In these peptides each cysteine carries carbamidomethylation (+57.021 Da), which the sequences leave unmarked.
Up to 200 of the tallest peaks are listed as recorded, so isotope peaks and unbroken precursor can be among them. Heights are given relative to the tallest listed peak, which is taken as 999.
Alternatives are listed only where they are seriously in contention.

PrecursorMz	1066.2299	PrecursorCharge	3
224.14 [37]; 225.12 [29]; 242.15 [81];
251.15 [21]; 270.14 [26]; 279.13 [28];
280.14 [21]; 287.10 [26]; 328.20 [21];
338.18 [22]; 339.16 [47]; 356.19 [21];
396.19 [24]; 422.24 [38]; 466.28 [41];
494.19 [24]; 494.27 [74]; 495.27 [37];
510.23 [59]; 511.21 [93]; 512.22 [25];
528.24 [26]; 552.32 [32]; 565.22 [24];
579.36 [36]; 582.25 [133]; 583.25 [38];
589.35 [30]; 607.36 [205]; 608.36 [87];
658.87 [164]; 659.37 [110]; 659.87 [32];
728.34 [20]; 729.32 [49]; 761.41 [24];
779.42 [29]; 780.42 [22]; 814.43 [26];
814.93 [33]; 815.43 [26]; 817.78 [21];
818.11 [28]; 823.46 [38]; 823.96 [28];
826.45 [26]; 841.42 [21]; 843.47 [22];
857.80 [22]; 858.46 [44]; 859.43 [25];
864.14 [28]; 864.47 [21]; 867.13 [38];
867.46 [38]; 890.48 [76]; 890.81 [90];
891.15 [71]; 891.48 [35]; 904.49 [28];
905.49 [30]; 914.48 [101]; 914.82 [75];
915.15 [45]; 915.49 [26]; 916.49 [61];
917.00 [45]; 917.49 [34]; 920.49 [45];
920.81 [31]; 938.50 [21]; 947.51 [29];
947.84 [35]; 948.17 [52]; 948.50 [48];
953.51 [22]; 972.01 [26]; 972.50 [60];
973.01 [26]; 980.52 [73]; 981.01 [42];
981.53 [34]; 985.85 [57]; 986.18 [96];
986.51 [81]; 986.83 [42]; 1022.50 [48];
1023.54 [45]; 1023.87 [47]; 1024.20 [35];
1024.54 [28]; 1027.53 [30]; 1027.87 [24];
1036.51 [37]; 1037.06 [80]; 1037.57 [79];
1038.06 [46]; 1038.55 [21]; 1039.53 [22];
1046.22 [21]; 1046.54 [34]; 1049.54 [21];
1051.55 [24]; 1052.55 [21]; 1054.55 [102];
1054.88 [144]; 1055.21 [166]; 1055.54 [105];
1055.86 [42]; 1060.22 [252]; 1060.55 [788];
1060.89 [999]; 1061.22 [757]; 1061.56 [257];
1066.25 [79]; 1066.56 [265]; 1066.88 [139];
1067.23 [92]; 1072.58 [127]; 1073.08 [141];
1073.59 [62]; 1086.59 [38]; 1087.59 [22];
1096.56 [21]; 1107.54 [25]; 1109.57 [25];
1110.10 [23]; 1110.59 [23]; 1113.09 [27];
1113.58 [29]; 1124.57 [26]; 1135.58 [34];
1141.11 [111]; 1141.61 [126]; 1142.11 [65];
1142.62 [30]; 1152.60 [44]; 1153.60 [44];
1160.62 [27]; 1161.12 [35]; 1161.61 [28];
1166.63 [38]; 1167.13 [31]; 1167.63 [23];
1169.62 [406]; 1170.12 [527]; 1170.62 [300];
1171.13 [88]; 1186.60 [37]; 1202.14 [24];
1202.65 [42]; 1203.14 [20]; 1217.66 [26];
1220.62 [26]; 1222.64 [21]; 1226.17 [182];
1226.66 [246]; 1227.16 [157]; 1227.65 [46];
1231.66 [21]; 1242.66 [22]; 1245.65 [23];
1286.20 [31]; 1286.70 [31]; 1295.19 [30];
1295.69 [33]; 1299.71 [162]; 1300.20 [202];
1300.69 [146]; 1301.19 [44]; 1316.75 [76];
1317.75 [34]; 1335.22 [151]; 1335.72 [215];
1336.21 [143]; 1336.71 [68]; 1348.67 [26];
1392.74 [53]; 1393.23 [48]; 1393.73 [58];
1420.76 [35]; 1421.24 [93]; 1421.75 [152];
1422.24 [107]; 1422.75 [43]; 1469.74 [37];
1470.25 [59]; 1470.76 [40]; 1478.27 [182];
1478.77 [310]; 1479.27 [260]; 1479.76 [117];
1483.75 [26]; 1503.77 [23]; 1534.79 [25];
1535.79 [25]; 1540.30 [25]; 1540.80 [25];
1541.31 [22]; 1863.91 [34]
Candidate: QLNGDAFIGHALQWTLDNVFLSTPNLRR, 99%
Formula: C144H222N42O41 | Precursor mass error: +3.2 ppm | Species: Homo sapiens | Observed mass: 3195.668 Da | Order taken from the database: T15-D17, N18-V19, F20-L21, S22-T23, P24-R28
Peak annotations: b2-H2O 224.14, b2-NH3 225.12, b2 242.15, int NGD 287.10, y5++ 328.20, b3-H2O 338.18, b3-NH3 339.16, b3 356.19, b4-NH3 396.19, y7++ 422.24, b5-H2O 510.23, b5-NH3 511.21, b5-NH3 M+1 512.22, b5 528.24, y9++ 552.32, b6-NH3 582.25, b6-NH3 M+1 583.25, y11++ 658.87, y11++ M+1 659.37, y11++ M+2 659.87, b7-H2O 728.34, b7-NH3 729.32, y14-NH3++ 814.93, y14-NH3++ M+1 815.43, y14++ 823.46, y14++ M+1 823.96, y7-NH3 826.45, b8-H2O 841.42, y7 843.47, b8 859.43, y15++ 916.49, y15++ M+1 917.00, y15++ M+2 917.49, y16-NH3++ 972.01, y16-NH3++ M+1 972.50, y16-NH3++ M+2 973.01, y16++ 980.52, y26+++ 985.85, y26+++ M+1 986.18, y26+++ M+2 986.51, y26+++ M+3 986.83, y27+++ 1023.54, y27+++ M+1 1023.87, y27+++ M+2 1024.20, y27+++ M+3 1024.54, y17++ 1037.06, parent-H2O+++ 1060.22, parent-NH3+++ 1060.55, parent-NH3+++ M+1 1060.89, parent-NH3+++ M+2 1061.22, parent-NH3+++ M+3 1061.56, y18++ 1072.58, y18++ M+1 1073.08, y18++ M+2 1073.59, y9-NH3 1086.59, y9-NH3 M+1 1087.59, b11-NH3 1107.54, y19++ 1141.11, y19++ M+1 1141.61, y19++ M+2 1142.11, y19++ M+3 1142.62, y20-H2O++ 1160.62, y20-H2O++ M+1 1161.12, y20++ 1169.62, y20++ M+1 1170.12, y20++ M+2 1170.62, y20++ M+3 1171.13, y21-NH3++ 1217.66, b12-NH3 1220.62, y21++ 1226.17, y21++ M+1 1226.66, y21++ M+2 1227.16, y22++ 1299.71, y22++ M+1 1300.20, y22++ M+2 1300.69, y22++ M+3 1301.19, y11 1316.75, y11 M+1 1317.75, y23++ 1335.22, y23++ M+1 1335.72, y23++ M+2 1336.21, y23++ M+3 1336.71, b13-NH3 1348.67, y24++ 1392.74, y24++ M+1 1393.23, y24++ M+2 1393.73, y25++ 1421.24, y25++ M+1 1421.75, y25++ M+2 1422.24, y25++ M+3 1422.75, y26-NH3++ 1469.74, y26-NH3++ M+1 1470.25, y26-NH3++ M+2 1470.76, y26++ 1478.27, y26++ M+1 1478.77, y26++ M+2 1479.27, y27++ 1534.79, b17-NH3 1863.91

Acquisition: Sampled organism(s): Homo sapiens. Recorded for this sample: material: lung tissue; clinical group: adjacent non-malignant lung tissue; method: nanoLC-MS/MS, Q Exactive Plus, data-dependent, label-free. Protease for the digest: trypsin. Peptides were fragmented with HCD.